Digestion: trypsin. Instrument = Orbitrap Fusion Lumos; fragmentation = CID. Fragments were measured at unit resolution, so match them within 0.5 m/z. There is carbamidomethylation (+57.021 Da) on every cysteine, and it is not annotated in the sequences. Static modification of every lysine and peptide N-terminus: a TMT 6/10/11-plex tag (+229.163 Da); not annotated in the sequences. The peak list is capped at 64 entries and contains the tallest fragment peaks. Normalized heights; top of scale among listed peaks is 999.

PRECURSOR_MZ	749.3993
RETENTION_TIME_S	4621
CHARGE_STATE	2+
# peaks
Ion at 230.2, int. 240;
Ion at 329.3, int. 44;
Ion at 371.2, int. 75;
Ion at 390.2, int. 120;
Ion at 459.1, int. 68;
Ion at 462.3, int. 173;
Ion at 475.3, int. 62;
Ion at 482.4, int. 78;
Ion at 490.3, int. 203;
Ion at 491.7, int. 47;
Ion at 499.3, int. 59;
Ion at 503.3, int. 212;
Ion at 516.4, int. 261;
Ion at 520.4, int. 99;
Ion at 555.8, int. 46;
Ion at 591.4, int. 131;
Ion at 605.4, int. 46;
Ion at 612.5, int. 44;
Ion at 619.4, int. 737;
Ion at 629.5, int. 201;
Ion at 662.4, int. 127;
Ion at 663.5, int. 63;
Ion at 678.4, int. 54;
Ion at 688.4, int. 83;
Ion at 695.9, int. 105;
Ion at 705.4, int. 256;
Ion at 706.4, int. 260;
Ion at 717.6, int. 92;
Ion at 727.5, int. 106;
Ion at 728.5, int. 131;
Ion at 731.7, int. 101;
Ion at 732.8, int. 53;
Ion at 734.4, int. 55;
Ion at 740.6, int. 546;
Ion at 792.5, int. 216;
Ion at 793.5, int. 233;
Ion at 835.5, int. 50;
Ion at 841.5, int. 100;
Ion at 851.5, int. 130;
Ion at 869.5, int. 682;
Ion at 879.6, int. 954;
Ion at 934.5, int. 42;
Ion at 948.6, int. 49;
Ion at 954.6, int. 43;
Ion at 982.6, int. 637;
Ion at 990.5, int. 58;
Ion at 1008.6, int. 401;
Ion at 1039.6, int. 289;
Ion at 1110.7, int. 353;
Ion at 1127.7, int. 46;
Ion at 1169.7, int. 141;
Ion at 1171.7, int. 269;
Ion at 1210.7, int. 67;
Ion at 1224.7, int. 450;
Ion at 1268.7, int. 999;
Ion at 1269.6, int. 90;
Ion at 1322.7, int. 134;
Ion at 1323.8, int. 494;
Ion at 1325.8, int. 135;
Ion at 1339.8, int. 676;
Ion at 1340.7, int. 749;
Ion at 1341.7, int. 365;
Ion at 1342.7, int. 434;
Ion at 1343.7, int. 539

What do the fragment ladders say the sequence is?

The neutral mass is 1496.784 Da for the 2+ precursor at m/z 749.3993.

y ions, from the C-terminus, starting at water plus a proton (19.018):
y? 516.4: +497.4 = an unassigned stretch
y? 629.5: +113.1 = L/I
y? 792.5: +163.0 = Y
y? 879.6: +87.1 = S
y? 1008.6: +129.0 = E
y? 1171.7: +163.1 = Y
From the last y ion to the intact peptide (MH+): 326.1 = P with the terminal +229.16

b fragments, read from the N-terminus, starting with one proton (1.007):
b2 490.3: +489.3 = possibly E + M, or F + L/I, or L/I + M(+15.99), or P + Y, after taking off the terminal +229.16 (order not shown)
b3 619.4: +129.1 = E
b4 706.4: +87.0 = S
b5 869.5: +163.1 = Y
b6 982.6: +113.1 = L/I
b7 1039.6: +57.0 = G
b8 1110.7: +71.1 = A
b9 1224.7: +114.0 = N
b10 1323.8: +99.1 = V
MH+ less water exceeds the last b ion by 156.0, corresponding to R

matched_peptide = PYESYIGANVR; calculated_mass = 1496.783 Da. The ladders do not distinguish L from I.

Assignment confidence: 99%
Peak assignments: 462.3 is a2; 490.3 is b2; 499.3 is y5-NH3; 516.4 is y5; 591.4 is a3; 612.5 is y6-NH3; 619.4 is b3; 629.5 is y6; 678.4 is a4; 688.4 is b4-H2O; 706.4 is b4; 740.6 is precursor-H2O++; 792.5 is y7; 841.5 is a5; 851.5 is b5-H2O; 869.5 is b5; 879.6 is y8; 954.6 is a6; 982.6 is b6; 990.5 is y9-H2O; 1008.6 is y9; 1039.6 is b7; 1110.7 is b8; 1171.7 is y10; 1224.7 is b9; 1323.8 is b10